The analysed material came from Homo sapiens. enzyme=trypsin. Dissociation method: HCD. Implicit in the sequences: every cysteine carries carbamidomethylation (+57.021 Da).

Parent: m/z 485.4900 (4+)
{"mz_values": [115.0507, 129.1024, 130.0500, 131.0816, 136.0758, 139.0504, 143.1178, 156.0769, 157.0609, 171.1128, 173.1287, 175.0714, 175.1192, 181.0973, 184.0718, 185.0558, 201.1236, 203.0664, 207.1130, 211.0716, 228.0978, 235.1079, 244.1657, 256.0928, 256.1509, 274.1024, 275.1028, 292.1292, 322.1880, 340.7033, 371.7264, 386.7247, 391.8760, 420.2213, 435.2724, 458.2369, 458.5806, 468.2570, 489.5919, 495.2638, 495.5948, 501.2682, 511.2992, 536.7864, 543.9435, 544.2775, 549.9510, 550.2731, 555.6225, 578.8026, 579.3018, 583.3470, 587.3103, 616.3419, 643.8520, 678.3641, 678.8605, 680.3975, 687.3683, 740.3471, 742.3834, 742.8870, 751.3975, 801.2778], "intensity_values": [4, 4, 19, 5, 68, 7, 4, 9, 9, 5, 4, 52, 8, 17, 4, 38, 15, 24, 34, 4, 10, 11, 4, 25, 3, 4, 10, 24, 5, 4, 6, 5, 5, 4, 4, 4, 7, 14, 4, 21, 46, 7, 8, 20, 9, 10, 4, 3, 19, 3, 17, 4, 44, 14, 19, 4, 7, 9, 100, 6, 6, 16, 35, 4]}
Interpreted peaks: 687.3683: y12 2+, 136.0758: imm Y, 175.0714: a2, 587.3103: y10 2+, 185.0558: b2-H2O, 751.3975: y13 2+, 207.1130: int(AY-CO), 256.0928: b3-H2O, 203.0664: b2, 292.1292: int(YQ), 536.7864: y9 2+, 643.8520: y11 2+, 555.6225: y14 3+, 579.3018: y15 3+, 742.8870: y13-NH3 2+, 201.1236: int(SI), 468.2570: y8 2+, 616.3419: y6, 235.1079: int(AY), 175.1192: y1, 458.5806: y12 3+, 678.8605: y12-NH3 2+, 501.2682: y13 3+, 386.7247: y7 2+, 391.8760: y10 3+, 678.3641: y12-H2O 2+, 274.1024: b3, 173.1287: int(SI-CO), 420.2213: y4, 578.8026: y10-NH3 2+
Plausible peptides:
1. DSAYQSITHYRPVSASR via the M+1 peak: very likely
PTMs: none; Formula: C83H128N26O28; Calculated monoisotopic mass: 1936.9391 Da; Explained intensity: 70%; From protein: Emerin (EMD, P50402); Position in protein: 158-174; Organism: Homo sapiens; Observed mass: 1937.931 Da (M+1 peak); Residues whose order the peaks leave open: D1-S2, P12-V13, S14-S16